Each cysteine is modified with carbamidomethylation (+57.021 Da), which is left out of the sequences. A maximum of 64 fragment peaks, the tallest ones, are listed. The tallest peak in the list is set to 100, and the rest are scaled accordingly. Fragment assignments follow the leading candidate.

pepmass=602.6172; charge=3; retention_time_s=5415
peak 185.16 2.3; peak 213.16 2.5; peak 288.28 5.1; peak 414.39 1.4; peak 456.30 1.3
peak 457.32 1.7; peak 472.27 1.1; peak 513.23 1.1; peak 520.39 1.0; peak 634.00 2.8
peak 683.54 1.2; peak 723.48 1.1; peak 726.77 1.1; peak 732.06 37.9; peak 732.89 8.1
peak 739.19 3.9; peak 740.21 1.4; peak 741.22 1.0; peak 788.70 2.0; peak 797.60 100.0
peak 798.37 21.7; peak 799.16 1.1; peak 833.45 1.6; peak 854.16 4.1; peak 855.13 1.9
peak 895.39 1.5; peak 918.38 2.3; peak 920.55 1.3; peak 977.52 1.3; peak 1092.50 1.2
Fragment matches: {"a2": 185.16, "b2": 213.16, "y13++": 732.06, "y6": 739.19, "y6 isotope": 740.21, "y14++": 797.60, "y15++": 854.16, "y8": 895.39}
Candidate peptides:
#1 VIMPVHYAGVGCEMDK: 90%
Molecular formula: C78H124N20O23S3; Precursor mass error: -0.7 ppm; Intensity explained: 71%; Cleavages seen: 5 of 15; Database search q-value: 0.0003; Protein match: dTDP-4-amino-4,6-dideoxygalactose transaminase (B9G79_09730, A0A1Z3N8N5); Observed mass: 1804.830 Da

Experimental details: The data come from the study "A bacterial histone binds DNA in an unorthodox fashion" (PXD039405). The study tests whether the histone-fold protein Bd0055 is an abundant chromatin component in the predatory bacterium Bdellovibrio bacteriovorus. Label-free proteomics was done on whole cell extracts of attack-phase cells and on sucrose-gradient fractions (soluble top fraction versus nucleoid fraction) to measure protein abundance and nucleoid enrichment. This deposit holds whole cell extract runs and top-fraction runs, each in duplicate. Recorded for this sample: organism: Bdellovibrio bacteriovorus; material: cells; extract: sucrose gradient top fraction (soluble cytosolic proteins); method: LTQ Orbitrap Velos, CID, 120 min stepped gradient. Peptides were generated by digestion with trypsin. Tandem mass spectra were obtained by CID. Expect fragment mass errors of up to 0.5 m/z.